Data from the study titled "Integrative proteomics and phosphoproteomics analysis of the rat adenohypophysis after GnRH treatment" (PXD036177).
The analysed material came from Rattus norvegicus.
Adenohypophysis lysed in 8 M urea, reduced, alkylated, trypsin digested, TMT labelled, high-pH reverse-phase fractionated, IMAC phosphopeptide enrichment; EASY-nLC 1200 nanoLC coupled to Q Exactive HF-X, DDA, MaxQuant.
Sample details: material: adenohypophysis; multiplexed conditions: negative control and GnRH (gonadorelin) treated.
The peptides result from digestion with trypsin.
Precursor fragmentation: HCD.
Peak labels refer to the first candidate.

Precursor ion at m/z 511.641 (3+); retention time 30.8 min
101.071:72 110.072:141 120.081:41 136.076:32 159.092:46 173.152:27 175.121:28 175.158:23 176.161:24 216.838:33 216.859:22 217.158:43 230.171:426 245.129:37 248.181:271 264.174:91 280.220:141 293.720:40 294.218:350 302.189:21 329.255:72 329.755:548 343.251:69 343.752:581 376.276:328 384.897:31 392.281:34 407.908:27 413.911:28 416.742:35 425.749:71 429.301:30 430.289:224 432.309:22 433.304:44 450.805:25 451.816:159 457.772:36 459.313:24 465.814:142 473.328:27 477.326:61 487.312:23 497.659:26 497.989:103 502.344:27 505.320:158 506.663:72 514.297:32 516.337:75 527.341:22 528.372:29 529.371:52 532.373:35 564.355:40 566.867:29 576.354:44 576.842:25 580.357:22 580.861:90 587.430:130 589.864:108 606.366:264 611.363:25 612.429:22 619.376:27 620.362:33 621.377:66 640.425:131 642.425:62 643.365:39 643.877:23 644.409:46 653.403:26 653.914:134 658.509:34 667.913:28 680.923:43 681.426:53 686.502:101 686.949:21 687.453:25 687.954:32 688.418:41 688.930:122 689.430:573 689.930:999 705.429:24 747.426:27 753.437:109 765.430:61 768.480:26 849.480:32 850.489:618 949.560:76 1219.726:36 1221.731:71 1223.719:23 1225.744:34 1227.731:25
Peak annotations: 230.171 whole tag, 376.276 y(1), 430.289 b(2), 640.425 b(4), 101.071 immonium Q, 621.377 y(4), 477.326 y(2), 765.430 y(6), 564.355 y(3), 747.426 y(6)-H2O, 768.480 b(5), 459.313 y(2)-H2O, 527.341 b(3), 612.429 a(4), 302.189 y(4)-H2O 2+
First choice: (tmt)-SLPLQGSGSTK(tmt)
Probability correct: 0.90
Elemental formula: C61[13C]8H119N15[15N]2O21 | Calculated mass: 1531.8976 Da | Intensity explained: 16% | Protein: A-kinase anchoring protein 9 (Akap9, A0A0G2K548) | Residues: 2458-2468 | Taxon: Rattus norvegicus | Observed mass: 1531.901 Da